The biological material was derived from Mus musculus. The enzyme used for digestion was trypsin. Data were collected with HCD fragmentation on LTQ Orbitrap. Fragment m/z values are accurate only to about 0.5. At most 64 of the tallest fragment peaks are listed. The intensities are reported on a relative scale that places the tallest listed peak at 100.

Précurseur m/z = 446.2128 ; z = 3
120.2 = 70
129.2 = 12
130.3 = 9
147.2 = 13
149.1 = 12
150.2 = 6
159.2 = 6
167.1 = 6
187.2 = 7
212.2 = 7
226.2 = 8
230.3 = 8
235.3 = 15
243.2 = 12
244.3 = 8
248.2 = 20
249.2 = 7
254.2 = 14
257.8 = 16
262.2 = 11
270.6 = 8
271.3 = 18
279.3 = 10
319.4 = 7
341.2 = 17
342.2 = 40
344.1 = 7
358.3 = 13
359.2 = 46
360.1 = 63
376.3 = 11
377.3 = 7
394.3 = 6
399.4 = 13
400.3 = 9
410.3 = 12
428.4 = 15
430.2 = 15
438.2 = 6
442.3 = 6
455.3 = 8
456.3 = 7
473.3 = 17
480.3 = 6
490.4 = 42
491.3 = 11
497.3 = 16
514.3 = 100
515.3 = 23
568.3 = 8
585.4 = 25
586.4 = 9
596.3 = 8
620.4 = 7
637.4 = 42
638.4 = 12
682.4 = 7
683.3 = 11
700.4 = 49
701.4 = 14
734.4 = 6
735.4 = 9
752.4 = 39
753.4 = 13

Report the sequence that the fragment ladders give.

Taking the precursor at m/z 446.2128 with its charge of 3+, we get a neutral mass of 1335.617 Da.

y ions: C-terminus first, starting mass water plus a proton (19.018):
y1 147.2: +128.2 = K/Q
y2 248.2: +101.0 = T
y3 376.3: +128.1 = K/Q
y4 490.4: +114.1 = N
y5 637.4: +147.0 = F
y6 752.4: +115.0 = D
The gap from the last y ion to the whole peptide (MH+) is 584.2, which corresponds to a stretch that the mass alone does not identify

b ladder as read from the N-terminus, with a proton (1.007) as the base:
b2 271.3: +270.3 = a gap (could be N + R, in either order)
b3 399.4: +128.1 = K/Q
b4 514.3: +114.9 = D
b5 585.4: +71.1 = A
b6 700.4: +115.0 = D

Reading, N- to C-terminus: [270.3](K/Q)DADFN(K/Q)T(K/Q) (unresolved stretches are given as masses).

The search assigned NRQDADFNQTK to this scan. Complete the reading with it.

NR accounts for the 270.3 gap (calc. 270.144).
The peptide's calculated mass is 1335.617 Da.

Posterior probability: 0.99
What each peak is: 147.2 = y1, 248.2 = y2, 376.3 = y3, 490.4 = y4, 637.4 = y5, 319.4 = y5^2, 752.4 = y6, 271.3 = b2, 399.4 = b3, 514.3 = b4, 257.8 = b4^2, 585.4 = b5, 700.4 = b6, 230.3 = y2-H2O, 358.3 = y3-H2O, 359.2 = y3-NH3, 473.3 = y4-NH3, 620.4 = y5-NH3, 734.4 = y6-H2O, 735.4 = y6-NH3, 254.2 = b2-NH3, 497.3 = b4-NH3, 568.3 = b5-NH3, 682.4 = b6-H2O, 243.2 = a2, 120.2 = imm F, 491.3 = y4 13C, 515.3 = b4 13C, 586.4 = b5 13C, 638.4 = y5 13C, 701.4 = b6 13C, 753.4 = y6 13C